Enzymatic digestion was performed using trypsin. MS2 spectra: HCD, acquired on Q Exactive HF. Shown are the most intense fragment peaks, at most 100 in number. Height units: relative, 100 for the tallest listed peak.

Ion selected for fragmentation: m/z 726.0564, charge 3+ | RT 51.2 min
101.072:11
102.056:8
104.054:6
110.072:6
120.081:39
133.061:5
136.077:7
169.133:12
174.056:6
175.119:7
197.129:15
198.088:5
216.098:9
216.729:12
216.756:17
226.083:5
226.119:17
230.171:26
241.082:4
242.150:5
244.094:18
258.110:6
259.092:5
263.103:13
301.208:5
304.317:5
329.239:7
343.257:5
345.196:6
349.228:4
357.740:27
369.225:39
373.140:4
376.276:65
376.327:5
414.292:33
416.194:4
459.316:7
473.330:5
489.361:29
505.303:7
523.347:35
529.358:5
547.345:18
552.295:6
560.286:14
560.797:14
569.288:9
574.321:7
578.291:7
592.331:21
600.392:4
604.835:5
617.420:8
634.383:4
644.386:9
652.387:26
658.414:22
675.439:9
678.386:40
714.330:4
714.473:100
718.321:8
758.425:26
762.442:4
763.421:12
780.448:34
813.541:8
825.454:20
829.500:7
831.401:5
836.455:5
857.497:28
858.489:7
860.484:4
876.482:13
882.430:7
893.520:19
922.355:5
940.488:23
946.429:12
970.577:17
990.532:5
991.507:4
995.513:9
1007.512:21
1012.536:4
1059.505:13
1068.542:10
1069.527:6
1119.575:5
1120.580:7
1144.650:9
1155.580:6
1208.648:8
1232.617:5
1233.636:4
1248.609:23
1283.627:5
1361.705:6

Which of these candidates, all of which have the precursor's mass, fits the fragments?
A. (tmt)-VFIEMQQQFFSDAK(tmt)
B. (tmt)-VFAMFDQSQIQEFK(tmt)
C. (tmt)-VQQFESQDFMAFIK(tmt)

The peptide is (tmt)-VFAMFDQSQIQEFK(tmt) (B). Tally of matched b and y ions: 3 for A, 13 for B and 3 for C.

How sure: confident
What each peak is:
Imm-Q 101.072
Imm-E 102.056
Imm-M 104.054
Imm-F 120.081
tag ion 230.171
b1 329.239
y1 376.276
y2 523.347
b3 547.345
y3-H2O 634.383
y3 652.387
b4 678.386
y4-H2O 762.442
y4-NH3 763.421
y4 780.448
b5 825.454
y5 893.520
b6 940.488
b7 1068.542
b8 1155.580
b9 1283.627